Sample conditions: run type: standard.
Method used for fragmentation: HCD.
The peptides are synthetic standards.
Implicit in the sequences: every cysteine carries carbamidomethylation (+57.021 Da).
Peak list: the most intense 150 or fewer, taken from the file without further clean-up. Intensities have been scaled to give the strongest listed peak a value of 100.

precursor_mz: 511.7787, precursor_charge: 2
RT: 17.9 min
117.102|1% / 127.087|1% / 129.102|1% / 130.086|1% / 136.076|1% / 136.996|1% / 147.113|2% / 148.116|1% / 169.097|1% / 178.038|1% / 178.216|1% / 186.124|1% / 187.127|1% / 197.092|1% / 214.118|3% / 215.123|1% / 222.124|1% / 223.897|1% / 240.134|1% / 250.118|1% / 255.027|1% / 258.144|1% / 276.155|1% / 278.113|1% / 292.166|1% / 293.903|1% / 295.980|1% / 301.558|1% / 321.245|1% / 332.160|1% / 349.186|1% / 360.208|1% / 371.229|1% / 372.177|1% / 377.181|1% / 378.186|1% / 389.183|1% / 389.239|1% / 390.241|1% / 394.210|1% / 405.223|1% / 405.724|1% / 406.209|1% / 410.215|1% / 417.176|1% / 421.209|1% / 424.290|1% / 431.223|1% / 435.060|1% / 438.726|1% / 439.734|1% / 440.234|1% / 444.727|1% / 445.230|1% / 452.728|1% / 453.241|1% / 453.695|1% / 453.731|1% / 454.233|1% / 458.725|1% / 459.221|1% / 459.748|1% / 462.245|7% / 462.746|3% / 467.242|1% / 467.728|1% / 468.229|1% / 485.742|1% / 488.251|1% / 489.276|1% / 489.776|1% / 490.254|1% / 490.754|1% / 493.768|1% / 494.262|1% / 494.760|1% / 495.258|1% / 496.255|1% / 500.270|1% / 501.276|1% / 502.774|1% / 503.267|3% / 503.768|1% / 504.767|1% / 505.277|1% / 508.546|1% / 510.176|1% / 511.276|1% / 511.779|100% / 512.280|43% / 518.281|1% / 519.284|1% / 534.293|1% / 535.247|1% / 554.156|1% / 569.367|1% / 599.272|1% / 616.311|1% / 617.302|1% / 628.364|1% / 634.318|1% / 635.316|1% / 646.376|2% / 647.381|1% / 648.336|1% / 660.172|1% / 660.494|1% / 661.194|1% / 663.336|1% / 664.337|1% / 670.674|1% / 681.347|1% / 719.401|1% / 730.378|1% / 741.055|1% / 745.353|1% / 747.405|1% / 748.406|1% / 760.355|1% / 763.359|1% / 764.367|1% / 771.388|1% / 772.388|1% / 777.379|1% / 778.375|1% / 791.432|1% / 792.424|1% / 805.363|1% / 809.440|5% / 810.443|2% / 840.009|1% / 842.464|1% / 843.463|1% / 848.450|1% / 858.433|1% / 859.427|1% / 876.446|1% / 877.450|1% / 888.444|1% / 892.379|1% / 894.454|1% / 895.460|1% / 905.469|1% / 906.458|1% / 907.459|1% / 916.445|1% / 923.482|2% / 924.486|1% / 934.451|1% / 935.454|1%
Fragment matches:
129.10 → y1-H2O
130.09 → y1-NH3
136.08 → immonium Y
147.11 → y1
148.12 → y1 M+1
186.12 → a2
187.13 → a2 M+1
197.09 → b2-NH3
214.12 → b2
215.12 → b2 M+1
250.12 → int. NY-CO
258.14 → y2-H2O
276.16 → y2
278.11 → int. NY
292.17 → int. YK
349.19 → a3
371.23 → y3-H2O
372.18 → int. EIE
377.18 → b3
378.19 → b3 M+1
389.24 → y3
390.24 → y3 M+1
405.22 → y6++
405.72 → y6++ M+1
406.21 → int. NYK
421.21 → int. YKE
438.73 → b7++
453.24 → y7-H2O++
453.73 → y7-NH3++
454.23 → y7-NH3++ M+1
462.25 → y7++
462.75 → y7++ M+1
488.25 → b4-NH3
500.27 → y4-H2O
501.28 → y4-H2O M+1
502.77 → p-H2O++
503.27 → p-NH3++
503.77 → p-NH3++ M+1
505.28 → b4
511.78 → p++
512.28 → p++ M+1
518.28 → y4
519.28 → y4 M+1
534.29 → int. YKEI
535.25 → int. NYKE
616.31 → b5-H2O
628.36 → y5-H2O
634.32 → b5
635.32 → b5 M+1
646.38 → y5
647.38 → y5 M+1
730.38 → b6-NH3
747.41 → b6
748.41 → b6 M+1
791.43 → y6-H2O
809.44 → y6
810.44 → y6 M+1
848.45 → a7
858.43 → b7-H2O
859.43 → b7-NH3
876.45 → b7
877.45 → b7 M+1
905.47 → y7-H2O
906.46 → y7-NH3
907.46 → y7-NH3 M+1
923.48 → y7
924.49 → y7 M+1
Plausible peptides: {"VNYKEIEK": "high, 99%"}
Molecular formula: C46H75N11O15; Mass error: -1.5 ppm